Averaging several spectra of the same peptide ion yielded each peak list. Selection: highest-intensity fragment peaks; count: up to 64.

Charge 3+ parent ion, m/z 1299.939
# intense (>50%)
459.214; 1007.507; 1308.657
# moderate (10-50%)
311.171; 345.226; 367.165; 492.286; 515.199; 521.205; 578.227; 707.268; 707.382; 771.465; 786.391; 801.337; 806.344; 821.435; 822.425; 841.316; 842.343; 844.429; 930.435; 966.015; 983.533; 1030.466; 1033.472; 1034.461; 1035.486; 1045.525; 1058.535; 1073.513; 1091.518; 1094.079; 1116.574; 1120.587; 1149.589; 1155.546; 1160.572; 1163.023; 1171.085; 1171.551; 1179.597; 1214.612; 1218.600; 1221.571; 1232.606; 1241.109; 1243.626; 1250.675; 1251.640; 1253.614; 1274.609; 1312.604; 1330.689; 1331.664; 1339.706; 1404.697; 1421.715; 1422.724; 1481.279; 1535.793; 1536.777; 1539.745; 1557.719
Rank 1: LMPNVAAFNSDNPAN(+0.98)PYMEGEVNLGMIWNGSAFVAR
Confidence: medium
Lower-ranked matches: LMPNVAAFNSDNPANPYMEGEVN(+0.98)LGMIWNGSAFVAR (very low)
Positional isomers that this scan does not fully resolve.
Taxon: Escherichia coli
Annotated peaks (first sequence): 311.171 = PNV internal, 345.226 = y3, 492.286 = y4, 521.205 = PYME internal, 578.227 = PYMEG internal, 707.268 = PYMEGE internal, 707.382 = y7, 821.435 = y8, 822.425 = y8 isotope, 844.429 = b8, 1007.507 = y9, 1045.525 = b10, 1120.587 = y10, 1160.572 = b11, 1171.085 = y21++, 1251.640 = y11, 1274.609 = b12, 1308.657 = y12, 1312.604 = y24++, 1404.697 = y13-NH3, 1421.715 = y13, 1422.724 = y13 isotope, 1535.793 = y14, 1536.777 = y14 isotope, 1539.745 = b15-H2O, 1557.719 = b15

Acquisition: The specimen is from Escherichia coli. Spectra were acquired by HCD fragmentation.